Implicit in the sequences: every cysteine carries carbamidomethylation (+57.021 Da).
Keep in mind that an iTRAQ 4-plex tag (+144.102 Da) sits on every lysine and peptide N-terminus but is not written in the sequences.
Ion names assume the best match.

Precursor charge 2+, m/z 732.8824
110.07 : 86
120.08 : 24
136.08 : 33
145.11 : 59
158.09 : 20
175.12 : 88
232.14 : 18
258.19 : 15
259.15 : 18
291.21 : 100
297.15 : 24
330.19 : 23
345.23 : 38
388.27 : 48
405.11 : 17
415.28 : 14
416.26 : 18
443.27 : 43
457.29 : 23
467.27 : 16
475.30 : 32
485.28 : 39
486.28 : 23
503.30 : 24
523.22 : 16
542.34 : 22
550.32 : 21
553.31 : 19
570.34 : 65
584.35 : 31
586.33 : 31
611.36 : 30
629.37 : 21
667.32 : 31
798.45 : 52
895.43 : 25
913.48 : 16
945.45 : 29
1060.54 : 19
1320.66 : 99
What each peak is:
  175.12 y1
  570.34 y5
  798.45 y7
  913.48 y8
  1060.54 y9
  667.32 b4
  895.43 b6
  158.09 y1-17
  553.31 y5-17
  297.15 internal PAQ
  120.08 F immonium
  136.08 Y immonium
  145.11 tag ion
Sequence: PYFDVEPAQVR (confidence 0.99)
PTMs: only the fixed ones
Theoretical neutral mass: 1463.7531 Da
Mass error: -1.9 ppm
Intensity explained: 35%
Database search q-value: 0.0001
From protein: Protein YIPF3 (Yipf3, Q3UDR8)
Residues: 117-127
Species: Mus musculus
Observed mass: 1463.750 Da
Order not fixed by the main ion series: P1-Y2, V5-E6, P7-V10

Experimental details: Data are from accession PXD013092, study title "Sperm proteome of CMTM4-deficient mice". The sample derives from Mus musculus. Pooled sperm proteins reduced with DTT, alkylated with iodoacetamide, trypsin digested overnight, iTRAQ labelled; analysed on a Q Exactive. Sample conditions: material: sperm; itraq mix: Cmtm4 knockout and wild type. The digesting enzyme was trypsin. Measurements were performed with Q Exactive as the instrument.